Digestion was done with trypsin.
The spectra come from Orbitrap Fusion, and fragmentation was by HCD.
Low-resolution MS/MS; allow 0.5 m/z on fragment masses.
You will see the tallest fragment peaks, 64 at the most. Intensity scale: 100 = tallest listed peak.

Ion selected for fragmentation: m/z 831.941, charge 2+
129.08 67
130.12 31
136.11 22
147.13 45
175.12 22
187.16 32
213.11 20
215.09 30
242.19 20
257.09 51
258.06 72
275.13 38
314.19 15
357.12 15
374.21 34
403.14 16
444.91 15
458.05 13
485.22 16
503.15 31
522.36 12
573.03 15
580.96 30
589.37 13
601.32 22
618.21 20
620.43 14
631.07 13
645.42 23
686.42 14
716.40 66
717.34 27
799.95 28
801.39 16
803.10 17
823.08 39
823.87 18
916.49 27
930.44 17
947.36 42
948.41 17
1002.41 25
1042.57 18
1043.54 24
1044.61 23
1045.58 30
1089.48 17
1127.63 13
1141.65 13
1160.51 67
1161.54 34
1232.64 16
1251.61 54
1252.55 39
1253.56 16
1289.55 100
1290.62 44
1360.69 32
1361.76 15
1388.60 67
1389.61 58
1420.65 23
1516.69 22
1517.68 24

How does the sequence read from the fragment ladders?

At charge 2+, a precursor m/z of 831.941 gives a neutral mass of 1661.867 Da.

y series, read from the C-terminus, beginning at water plus a proton (19.018):
y1 147.13: +128.11 = K/Q
y2 275.13: +128.00 = K/Q
y3 374.21: +99.08 = V
y4 503.15: +128.94 = E
y5 618.21: +115.06 = D
y? 947.36: +329.15 = an open gap
y? 1161.54: +214.18 = a gap that fits D + V, or L/I + T (order open)
The gap from the last y ion to the whole peptide (MH+) is 501.33, which corresponds to an open gap

b ladder as read from the N-terminus, with a proton (1.007) as the base:
b? 403.14: +402.13 = an open gap
b? 601.32: +198.18 = a gap that fits P + T, or V + V (order open)
b? 716.40: +115.08 = D
b? 916.49: +200.09 = a gap that fits A + E, or C + P, or L/I + S, or T + V (order open)
b? 1045.58: +129.09 = E
b? 1160.51: +114.93 = D
b? 1289.55: +129.04 = E
b? 1388.60: +99.05 = V
b? 1516.69: +128.09 = K/Q
Whole peptide (MH+, less water) minus the last b ion: 128.17 = K/Q

Joining the ladders at b 403.14 and y 1161.54: 99.20 = V
Joining the ladders at b 601.32 and y 1161.54: 98.98 = V

The steps fix (402.13 Da)VVD(200.09 Da)EDEV(K/Q)(K/Q), where a mass stands for residues that they leave open.

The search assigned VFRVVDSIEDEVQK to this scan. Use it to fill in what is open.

Gap 402.13 -> VFR (402.238)
Gap 200.09 -> SI (200.116)
Total: 1661.862 Da calculated, 1661.867 Da from the precursor.

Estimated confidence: 99%
Assigned peaks: 147.13: y1, 275.13: y2, 374.21: y3, 503.15: y4, 618.21: y5, 947.36: y8, 1161.54: y10, 631.07: y11 2+, 403.14: b3, 601.32: b5, 716.40: b6, 916.49: b8, 1045.58: b9, 1160.51: b10, 1289.55: b11, 645.42: b11 2+, 1388.60: b12, 1516.69: b13, 129.08: y1-H2O, 257.09: y2-H2O, 258.06: y2-NH3, 357.12: y3-NH3, 930.44: y8-NH3, 485.22: b4-NH3 or y4-H2O, 823.08: prec-H2O 2+, 717.34: b6 isotope, 948.41: y8 isotope, 1290.62: b11 isotope, 1389.61: b12 isotope, 1517.68: b13 isotope